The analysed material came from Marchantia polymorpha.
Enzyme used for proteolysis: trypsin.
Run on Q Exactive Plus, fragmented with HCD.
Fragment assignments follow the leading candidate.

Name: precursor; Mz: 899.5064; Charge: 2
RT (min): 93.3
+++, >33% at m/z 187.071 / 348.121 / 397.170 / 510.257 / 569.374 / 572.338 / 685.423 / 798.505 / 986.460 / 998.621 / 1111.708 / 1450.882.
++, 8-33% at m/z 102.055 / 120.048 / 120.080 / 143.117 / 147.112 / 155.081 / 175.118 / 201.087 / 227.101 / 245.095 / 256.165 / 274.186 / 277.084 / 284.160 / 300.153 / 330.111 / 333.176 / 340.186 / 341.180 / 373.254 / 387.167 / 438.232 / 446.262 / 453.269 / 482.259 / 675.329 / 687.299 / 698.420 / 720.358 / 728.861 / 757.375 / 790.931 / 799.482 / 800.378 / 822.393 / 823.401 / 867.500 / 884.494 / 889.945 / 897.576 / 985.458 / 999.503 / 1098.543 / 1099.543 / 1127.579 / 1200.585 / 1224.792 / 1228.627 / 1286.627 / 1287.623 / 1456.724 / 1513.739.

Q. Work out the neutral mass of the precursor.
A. Taking the proton mass 1.00728 off the m/z and then multiplying by 2 gives 1796.998 Da.

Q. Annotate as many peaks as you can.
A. y5 = 572.338, y13 = 1450.882, y9 = 998.621, b3 = 348.121, y10 = 1111.708, y7 = 798.505, y6 = 685.423, b2 = 201.087, y8 = 897.576, int(PEL) = 340.186, precursor-64^2 = 867.500, y11 = 1224.792, b7 = 800.378, b6 = 687.299, y1 = 147.112, b3-18 = 330.111, immonium E = 102.055, int(PELL) = 453.269

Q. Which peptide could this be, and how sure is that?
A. AEM[Oxidation]PELLTVILPQSLK
Estimated confidence: very high, 99%

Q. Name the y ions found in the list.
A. y1, y5, y6, y7, y8, y9, y10, y11 and y13.

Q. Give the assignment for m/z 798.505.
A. At m/z 798.505: y7, corresponding to the last 7 residues (ILPQSLK), charge 1+.

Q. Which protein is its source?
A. Uncharacterized protein (Mp_5g06930, A0AAF6BFR5), residues 197 to 212; it is shared, with other genes numbering 1.

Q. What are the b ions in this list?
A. b2, b3, b6 and b7.